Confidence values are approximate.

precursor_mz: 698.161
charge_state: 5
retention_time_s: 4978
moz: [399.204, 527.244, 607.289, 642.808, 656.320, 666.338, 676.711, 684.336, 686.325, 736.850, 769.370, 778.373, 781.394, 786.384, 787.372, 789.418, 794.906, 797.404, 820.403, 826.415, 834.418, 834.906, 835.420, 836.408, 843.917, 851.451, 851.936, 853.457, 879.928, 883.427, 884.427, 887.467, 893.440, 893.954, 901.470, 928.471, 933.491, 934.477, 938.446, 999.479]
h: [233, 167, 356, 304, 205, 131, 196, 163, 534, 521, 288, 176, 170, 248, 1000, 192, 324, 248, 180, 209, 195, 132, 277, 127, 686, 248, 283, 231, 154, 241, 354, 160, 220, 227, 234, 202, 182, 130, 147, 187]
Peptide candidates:
#1 WQNNLLPSRQFGFIVLTTSAGIMDHEEARR - very likely
PTMs: none
Monoisotopic mass: 3485.7626 Da
Backbone bonds with an ion: 10 of 29
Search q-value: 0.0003
Protein's organism: Mus musculus
Order taken from the database: W1-L5, L6-F13, G21-D24, H25-R30
Fragment annotation: y(6)²⁺ at 399.204, y(10)²⁺ at 607.289, y(11)²⁺ at 642.808, b(5) at 656.320, b(11)-NH3²⁺ at 684.336, y(12)²⁺ at 686.325, y(13)²⁺ at 736.850, y(14)-H2O²⁺ at 778.373, b(13)-NH3²⁺ at 786.384, y(14)²⁺ at 787.372, b(13)²⁺ at 794.906, y(6) at 797.404, y(15)-H2O²⁺ at 834.906, y(15)²⁺ at 843.917, b(14)²⁺ at 851.451, y(16)²⁺ at 893.440

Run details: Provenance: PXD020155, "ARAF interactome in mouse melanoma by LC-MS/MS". The sample under study is from Mus musculus. Experimental condition: strain: NRAS-mutated mouse melanoma cells; material: cultured melanoma cells; medium: HAM F-12 with 10% fetal bovine serum; extract: anti-ARAF immunoprecipitation, on-bead tryptic digest. Proteins were cut into peptides with trypsin. The peptide ions were fragmented by HCD; the mass spectrometer was Q Exactive HF-X.